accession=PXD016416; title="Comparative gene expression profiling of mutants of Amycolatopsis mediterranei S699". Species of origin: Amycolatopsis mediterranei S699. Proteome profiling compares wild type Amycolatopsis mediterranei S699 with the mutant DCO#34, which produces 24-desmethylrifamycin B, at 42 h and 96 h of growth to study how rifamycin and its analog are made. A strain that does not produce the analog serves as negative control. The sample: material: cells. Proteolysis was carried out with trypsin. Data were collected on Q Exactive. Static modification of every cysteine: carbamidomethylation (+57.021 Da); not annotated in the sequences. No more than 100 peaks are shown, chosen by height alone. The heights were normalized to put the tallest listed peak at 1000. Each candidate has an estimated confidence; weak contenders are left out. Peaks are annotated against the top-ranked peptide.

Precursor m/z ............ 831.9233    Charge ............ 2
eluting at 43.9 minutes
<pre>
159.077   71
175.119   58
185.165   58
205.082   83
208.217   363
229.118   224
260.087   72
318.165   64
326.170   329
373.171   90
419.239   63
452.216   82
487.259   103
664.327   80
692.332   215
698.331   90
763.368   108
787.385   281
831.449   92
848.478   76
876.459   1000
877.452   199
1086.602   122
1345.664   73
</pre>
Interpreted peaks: 205.082 is y_2 | 318.165 is y_3 | 787.385 is y_8 | 419.239 is b_4 | 876.459 is b_9 | 487.259 is b_10 2+ | 1086.602 is b_11 | 1345.664 is b_14 | 664.327 is b_14-H2O 2+ | 229.118 is internal-LD | 260.087 is internal-DGS | 326.170 is internal-PLD | 373.171 is internal-LDGS
Best hit: IAPHLTDGAPLDGSLDA [90%]
Modified residues: none | Calculated mass: 1661.8261 Da | Precursor error: +3.6 ppm | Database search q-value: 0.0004 | Protein: UDP-galactopyranose mutase (RAM_01135, A0A9R0NQG3) | Neutral mass: 1661.832 Da | Order not fixed by the main ion series: I1-H4, L5-A9, D12-S14, D16-A17